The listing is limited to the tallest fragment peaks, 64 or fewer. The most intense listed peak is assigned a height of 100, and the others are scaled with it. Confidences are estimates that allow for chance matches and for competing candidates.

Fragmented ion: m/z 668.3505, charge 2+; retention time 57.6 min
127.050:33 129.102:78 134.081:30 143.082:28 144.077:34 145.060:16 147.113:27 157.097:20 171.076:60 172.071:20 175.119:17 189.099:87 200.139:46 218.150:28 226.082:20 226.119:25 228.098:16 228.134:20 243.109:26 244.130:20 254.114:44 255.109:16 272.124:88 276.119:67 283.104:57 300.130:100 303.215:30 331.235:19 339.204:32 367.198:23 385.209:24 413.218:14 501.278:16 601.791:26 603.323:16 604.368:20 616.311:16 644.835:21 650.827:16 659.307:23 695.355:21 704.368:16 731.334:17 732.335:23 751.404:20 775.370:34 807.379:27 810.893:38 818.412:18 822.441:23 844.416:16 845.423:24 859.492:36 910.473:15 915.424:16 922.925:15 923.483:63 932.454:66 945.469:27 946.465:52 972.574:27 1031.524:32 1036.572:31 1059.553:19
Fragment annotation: 129.102 y1-H2O | 144.077 a1 | 147.113 y1 | 172.071 b1 | 200.139 y2-H2O | 218.150 y2 | 283.104 b2-NH3 | 300.130 b2 | 331.235 y3 | 367.198 y7-H2O++ | 413.218 b3 | 604.368 y6 | 732.335 b6 | 751.404 y7 | 822.441 y8 | 859.492 y9-CH4SO | 923.483 y9 | 972.574 y10-CH4SO | 1036.572 y10
Possible peptides: {"[+57.0215]-NQLTAM[+15.9949]SSVLAK": "very likely"}
Mods: carbamidomethylation on the N-terminus and oxidation on M6; Molecular formula: C55H98N16O20S; Precursor mass error: +0.0 ppm; Bonds covered: 9 of 11; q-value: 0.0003; Protein's organism: Homo sapiens; Stretches of unproven order: S7-V9

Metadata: Organism(s): Homo sapiens. Sample details: material: CD4+ T helper cells (TH0 culture); treatment: UV crosslinking; extract: oligo-dT RNA interactome capture eluate, RNase treated. Proteins were subjected to digestion with trypsin. The peptide ions were fragmented by HCD; the mass spectrometer was Q Exactive HF.